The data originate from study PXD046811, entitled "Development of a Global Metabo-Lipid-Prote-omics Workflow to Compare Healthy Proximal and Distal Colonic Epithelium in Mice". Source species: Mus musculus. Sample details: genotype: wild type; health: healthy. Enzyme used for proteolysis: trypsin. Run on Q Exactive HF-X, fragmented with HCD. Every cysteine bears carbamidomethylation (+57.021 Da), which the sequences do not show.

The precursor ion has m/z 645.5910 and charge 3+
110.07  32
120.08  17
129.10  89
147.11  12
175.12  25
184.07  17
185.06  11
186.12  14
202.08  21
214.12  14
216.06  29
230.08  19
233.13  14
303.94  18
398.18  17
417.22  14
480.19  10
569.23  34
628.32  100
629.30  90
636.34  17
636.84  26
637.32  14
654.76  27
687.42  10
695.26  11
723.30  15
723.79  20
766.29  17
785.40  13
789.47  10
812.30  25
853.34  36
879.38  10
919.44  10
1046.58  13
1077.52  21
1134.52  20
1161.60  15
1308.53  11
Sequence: NDPYHPDHFSCSNCGK [fairly high]
Elemental formula: C80H111N25O28S2; Theoretical neutral mass: 1933.7472 Da; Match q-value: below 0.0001; Protein: LIM and senescent cell antigen-like-containing domain protein 2 (Lims2, Q91XD2); Protein positions: 156-171; Observed mass: 1933.751 Da
What each peak is:
110.07  32 "Imm-H"
120.08  17 "Imm-F"
129.10  89 "y1-H2O"
147.11  12 "y1"
175.12  25 "unknown"
184.07  17 "unknown"
185.06  11 "unknown"
186.12  14 "y2-H2O"
202.08  21 "a2"
214.12  14 "unknown"
216.06  29 "unknown"
230.08  19 "b2"
233.13  14 "unknown"
303.94  18 "unknown"
398.18  17 "int PYH"
417.22  14 "unknown"
480.19  10 "y8^2"
569.23  34 "y14^3"
628.32  100 "unknown"
629.30  90 "unknown"
636.34  17 "unknown"
636.84  26 "unknown"
637.32  14 "unknown"
654.76  27 "y11^2"
687.42  10 "unknown"
695.26  11 "unknown"
723.30  15 "y12^2"
723.79  20 "unknown"
766.29  17 "unknown"
785.40  13 "unknown"
789.47  10 "unknown"
812.30  25 "y7"
853.34  36 "y14^2"
879.38  10 "unknown"
919.44  10 "unknown"
1046.58  13 "unknown"
1077.52  21 "unknown"
1134.52  20 "unknown"
1161.60  15 "unknown"
1308.53  11 "y11"